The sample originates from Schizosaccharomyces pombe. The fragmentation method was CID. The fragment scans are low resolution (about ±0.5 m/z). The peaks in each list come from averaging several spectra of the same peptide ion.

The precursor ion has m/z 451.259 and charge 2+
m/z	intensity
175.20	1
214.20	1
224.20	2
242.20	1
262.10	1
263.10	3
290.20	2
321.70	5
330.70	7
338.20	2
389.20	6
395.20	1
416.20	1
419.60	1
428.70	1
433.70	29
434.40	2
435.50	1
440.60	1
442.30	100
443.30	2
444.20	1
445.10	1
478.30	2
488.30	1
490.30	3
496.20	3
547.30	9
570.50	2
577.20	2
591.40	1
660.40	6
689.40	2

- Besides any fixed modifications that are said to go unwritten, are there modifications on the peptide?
  No modifications to list.

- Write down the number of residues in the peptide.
  8 residues.

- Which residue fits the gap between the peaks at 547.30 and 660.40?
  Observed 113.10, residue mass 113.08, matched to leucine or isoleucine (L/I).

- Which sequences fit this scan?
  1. QILGTVDR: near certain

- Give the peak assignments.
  {"290.20": "y2", "389.20": "y3", "490.30": "y4", "547.30": "y5", "660.40": "y6", "330.70": "y6(2+)", "321.70": "y6-H2O(2+)", "224.20": "b2-H2O", "496.20": "b5-NH3", "442.30": "prec-H2O(2+)"}

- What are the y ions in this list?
  y2, y3, y4, y5 and y6.

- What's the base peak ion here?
  The identity of the m/z 442.30 peak is prec-H2O(2+): the whole peptide after loss of water.

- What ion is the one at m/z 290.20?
  Ion y2 is the peak at m/z 290.20: the last 2 residues (DR), charge 1+.